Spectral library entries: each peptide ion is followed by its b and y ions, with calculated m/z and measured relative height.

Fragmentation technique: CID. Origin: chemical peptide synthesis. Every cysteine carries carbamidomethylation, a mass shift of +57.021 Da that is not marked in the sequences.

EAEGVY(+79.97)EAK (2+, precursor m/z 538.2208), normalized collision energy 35
1) [590.222] 100 y4
2) [746.312] 37 y6
3) [438.181] 16 y7^2
4) [689.291] 8 y5
5) [218.150] 5 y2
6) [347.193] 5 y3
7) [486.219] 5 b5
8) [875.355] 5 y7
9) [373.660] 4 y6^2
10) [858.292] 4 b7
11) [330.130] 3 b3
12) [201.087] 2 b2
13) [345.149] 2 y5^2
14) [473.700] 2 y8^2
15) [729.249] 2 b6
16) [929.329] 2 b8
17) [946.392] 1 y8

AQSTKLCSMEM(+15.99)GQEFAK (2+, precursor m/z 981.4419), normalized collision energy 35
1) [1333.522] 100 y11
2) [881.894] 80 y15^2
3) [1446.606] 80 y12
4) [1173.491] 73 y10
5) [629.362] 60 b6
6) [826.376] 40 y7
7) [872.871] 40 b15^2
8) [679.341] 33 y6
9) [789.392] 33 b7
10) [955.419] 33 y8
11) [1007.465] 27 b9
12) [1086.459] 27 y9
13) [1136.507] 27 b10
14) [516.278] 20 b5
15) [787.854] 20 y13^2
16) [838.378] 20 y14^2
17) [876.424] 20 b8
18) [1597.666] 20 b14
19) [1744.734] 20 b15
20) [365.218] 13 y3
21) [494.261] 13 y4
22) [945.923] 13 y16^2
23) [1283.543] 13 b11
24) [1468.623] 13 b13
25) [1574.701] 13 y13
26) [1762.781] 13 y15
27) [908.389] 7 b16^2

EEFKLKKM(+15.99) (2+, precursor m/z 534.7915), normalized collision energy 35
1) [406.161] 100 b3
2) [294.148] 23 y2
3) [422.243] 23 y3
4) [452.269] 23 b7^2
5) [810.491] 23 y6
6) [903.530] 23 b7
7) [166.053] 14 y1
8) [470.270] 14 y7^2
9) [663.422] 14 y5
10) [259.092] 9 b2
11) [647.340] 9 b5
12) [775.435] 9 b6

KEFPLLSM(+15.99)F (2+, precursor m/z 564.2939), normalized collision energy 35
1) [728.434] 100 b6
2) [400.154] 73 y3
3) [723.375] 58 y6
4) [405.213] 51 b3
5) [615.350] 23 b5
6) [513.238] 20 y4
7) [962.502] 16 b8
8) [815.466] 13 b7
9) [313.122] 10 y2
10) [481.754] 10 b8^2
11) [870.443] 6 y7
12) [166.086] 3 y1
13) [258.145] 2 b2
14) [502.266] 2 b4
15) [626.322] 2 y5

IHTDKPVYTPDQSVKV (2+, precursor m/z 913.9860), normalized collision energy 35
1) [855.446] 100 b15^2
2) [1232.652] 92 y11
3) [954.504] 33 b8
4) [772.420] 30 y7
5) [791.441] 30 b7
6) [1267.632] 29 b11
7) [873.468] 27 y8
8) [1055.552] 27 b9
9) [788.914] 26 y14^2
10) [1360.747] 26 y12
11) [857.444] 19 y15^2
12) [1036.531] 16 y9
13) [560.340] 14 y5
14) [595.320] 13 b5
15) [680.877] 12 y12^2
16) [741.865] 12 b13^2
17) [1581.791] 12 b14
18) [467.225] 11 b4
19) [1576.822] 11 y14
20) [576.806] 9 b10^2
21) [1395.690] 8 b12
22) [1475.774] 8 y13
23) [698.349] 5 b12^2
24) [352.198] 4 b3
25) [692.373] 4 b6
26) [1482.722] 4 b13
27) [432.282] 3 y4
28) [528.280] 3 b9^2
29) [345.250] 2 y3
30) [616.830] 2 y11^2
31) [675.367] 2 y6
32) [738.391] 2 y13^2
33) [1135.599] 2 y10
34) [1152.605] 2 b10
35) [477.756] 1 b8^2
36) [568.303] 1 y10^2

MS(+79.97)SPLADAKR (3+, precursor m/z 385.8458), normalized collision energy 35
1) [187.629] 100 y3^2
2) [512.745] 91 y9^2
3) [429.246] 61 y8^2
4) [337.203] 56 y6^2
5) [560.315] 50 y5
6) [374.251] 39 y3
7) [280.661] 30 y5^2
8) [489.278] 21 y4
9) [175.119] 20 y1
10) [299.046] 18 b2
11) [491.209] 11 b9^2
12) [245.143] 10 y4^2
13) [303.214] 10 y2
14) [673.399] 10 y6
15) [782.279] 10 b7
16) [596.215] 9 b5
17) [483.131] 6 b4
18) [667.252] 3 b6

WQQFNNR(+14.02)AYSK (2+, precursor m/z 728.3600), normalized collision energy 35
1) [1141.575] 100 y9
2) [1013.516] 76 y8
3) [1222.575] 62 b9
4) [571.291] 51 y9^2
5) [866.448] 41 y7
6) [315.145] 34 b2
7) [635.320] 30 y10^2
8) [638.362] 25 y5
9) [1059.512] 22 b8
10) [397.208] 20 y3
11) [1309.607] 20 b10
12) [655.307] 19 b10^2
13) [468.245] 17 y4
14) [988.475] 15 b7
15) [443.204] 14 b3
16) [590.272] 14 b4
17) [704.315] 14 b5
18) [752.405] 12 y6
19) [234.145] 10 y2
20) [433.728] 7 y7^2
21) [494.741] 6 b7^2
22) [818.358] 6 b6
23) [611.791] 5 b9^2
24) [530.260] 4 b8^2
25) [376.706] 2 y6^2

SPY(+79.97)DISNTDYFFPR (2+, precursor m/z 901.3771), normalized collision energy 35
1) [1146.521] 100 y9
2) [656.233] 51 b5
3) [729.372] 46 y5
4) [419.240] 34 y3
5) [1059.489] 33 y8
6) [857.308] 32 b7
7) [945.446] 32 y7
8) [844.399] 29 y6
9) [543.149] 26 b4
10) [566.309] 26 y4
11) [1073.382] 26 b9
12) [1383.514] 18 b11
13) [1259.605] 15 y10
14) [1530.583] 14 b12
15) [272.172] 13 y2
16) [1374.632] 13 y11
17) [743.265] 11 b6
18) [857.861] 9 y13^2
19) [1236.446] 8 b10
20) [473.227] 5 y7^2
21) [809.335] 5 y12^2
22) [428.122] 4 b3
23) [958.355] 4 b8
24) [1617.662] 3 y12
25) [1627.635] 3 b13
26) [573.764] 2 y9^2
27) [630.306] 2 y10^2
28) [530.248] 1 y8^2

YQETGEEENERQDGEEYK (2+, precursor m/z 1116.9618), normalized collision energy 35
1) [1608.641] 100 b13
2) [625.283] 71 y5
3) [906.880] 35 y15^2
4) [1024.469] 29 y8
5) [971.401] 28 y16^2
6) [1923.748] 26 b16
7) [1267.555] 21 y10
8) [962.377] 20 b16^2
9) [1525.640] 20 y12
10) [1794.705] 16 b15
11) [1396.598] 15 y11
12) [421.172] 13 b3
13) [1711.704] 11 y14
14) [1035.430] 10 y17^2
15) [856.356] 9 y14^2
16) [1043.909] 9 b17^2
17) [1365.555] 9 b11
18) [1493.614] 8 b12
19) [740.310] 7 y6
20) [439.219] 6 y3
21) [1153.512] 6 y9
22) [1812.752] 6 y15
23) [837.326] 5 b7
24) [1209.454] 5 b10
25) [763.324] 4 y12^2
26) [868.368] 4 y7
27) [897.856] 4 b15^2
28) [966.369] 4 b8
29) [1941.794] 4 y16
30) [568.261] 3 y4
31) [1080.412] 3 b9
32) [1654.683] 3 y13
33) [1665.662] 3 b14
34) [310.176] 2 y2
35) [708.284] 2 b6
36) [804.824] 2 b13^2
37) [698.802] 1 y11^2
38) [747.311] 1 b12^2
39) [827.845] 1 y13^2

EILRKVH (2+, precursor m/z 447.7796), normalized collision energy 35
1) [739.482] 100 b6
2) [156.077] 88 y1
3) [370.245] 71 b6^2
4) [383.240] 59 y3
5) [652.425] 24 y5
6) [255.145] 18 y2
7) [326.716] 18 y5^2
8) [640.414] 18 b5

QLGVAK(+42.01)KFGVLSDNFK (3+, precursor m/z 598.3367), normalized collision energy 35
1) [592.364] 100 b11^2
2) [776.430] 31 y14^2
3) [698.385] 15 y12^2
4) [723.367] 12 y6
5) [610.283] 11 y5
6) [662.867] 10 y11^2
7) [362.187] 4 y6^2
8) [513.766] 4 y9^2
9) [577.814] 4 y10^2
10) [879.457] 4 y8
11) [523.251] 3 y4
12) [242.150] 2 b2
13) [408.224] 2 y3
14) [440.232] 2 y8^2
15) [639.382] 2 b6
16) [747.919] 2 y13^2
17) [469.277] 1 b5
18) [535.821] 1 b10^2
19) [750.414] 1 b14^2
20) [767.477] 1 b7
21) [822.436] 1 y7
22) [823.949] 1 b15^2
23) [1026.526] 1 y9